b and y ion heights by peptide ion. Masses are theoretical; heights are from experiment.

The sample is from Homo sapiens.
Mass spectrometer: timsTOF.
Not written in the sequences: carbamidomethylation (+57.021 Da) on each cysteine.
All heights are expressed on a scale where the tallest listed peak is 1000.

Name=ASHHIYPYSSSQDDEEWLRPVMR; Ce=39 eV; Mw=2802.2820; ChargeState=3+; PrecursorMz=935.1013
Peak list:
296.14;919 "b3"
433.19;849 "b4"
502.28;556 "y4"
543.80;1000 "y8++"
546.28;1000 "b5"
608.32;646 "y9++"
665.83;919 "y10++"
709.34;545 "b6"
1047.98;677 "y17++"
1129.51;565 "y18++"
1186.05;667 "y19++"
1249.57;697 "b21++"
1254.58;273 "y20++"
$$$$

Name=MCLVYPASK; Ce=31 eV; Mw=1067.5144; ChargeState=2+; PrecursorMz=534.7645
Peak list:
234.14;946 "y2"
292.08;464 "b2"
305.18;855 "y3"
402.23;1000 "y4"
405.16;367 "b3"
565.30;789 "y5"
664.37;241 "y6"
667.29;193 "b5"
777.45;970 "y7"
937.48;554 "y8"
$$$$

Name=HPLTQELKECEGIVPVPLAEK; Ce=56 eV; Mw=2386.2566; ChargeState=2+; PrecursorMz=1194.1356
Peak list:
347.19;463 "y3"
557.33;515 "y5"
577.31;1000 "b5"
753.45;463 "y7"
852.52;410 "y8"
947.53;291 "b8"
1634.82;299 "b14"
$$$$

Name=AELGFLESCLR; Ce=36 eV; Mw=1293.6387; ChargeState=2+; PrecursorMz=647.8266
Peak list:
288.20;249 "y2"
371.19;290 "b4"
448.23;430 "y3"
518.26;557 "b5"
535.27;778 "y4"
631.34;339 "b6"
664.31;1000 "y5"
777.39;706 "y6"
924.46;380 "y7"
981.48;996 "y8"
1094.57;276 "y9"
$$$$

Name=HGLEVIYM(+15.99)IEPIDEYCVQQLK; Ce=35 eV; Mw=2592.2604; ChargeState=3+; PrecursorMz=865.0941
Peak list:
325.19;245 "b6++"
437.21;375 "b4"
480.24;1000 "b8++"
516.31;451 "y4"
536.28;359 "b5"
536.78;701 "b9++"
601.30;603 "b10++"
615.38;397 "y5"
649.37;234 "b6"
649.83;413 "b11++"
696.85;522 "y11++"
775.41;353 "y6"
812.43;473 "b7"
828.40;364 "b14++"
891.43;815 "y14++"
938.48;533 "y7"
959.47;707 "b8"
1039.48;234 "b17++"
1072.55;348 "b9"
1182.55;130 "y9"
1201.59;511 "b10"
1298.64;223 "b11"
1392.68;332 "y11"
$$$$

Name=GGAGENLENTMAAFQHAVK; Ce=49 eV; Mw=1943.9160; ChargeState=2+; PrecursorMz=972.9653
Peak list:
317.22;974 "y3"
454.28;1000 "y4"
486.19;520 "b6"
582.34;273 "y5"
599.28;727 "b7"
800.44;883 "y7"
871.48;766 "y8"
943.41;636 "b10"
1103.57;520 "y10"
1346.65;117 "y12"
$$$$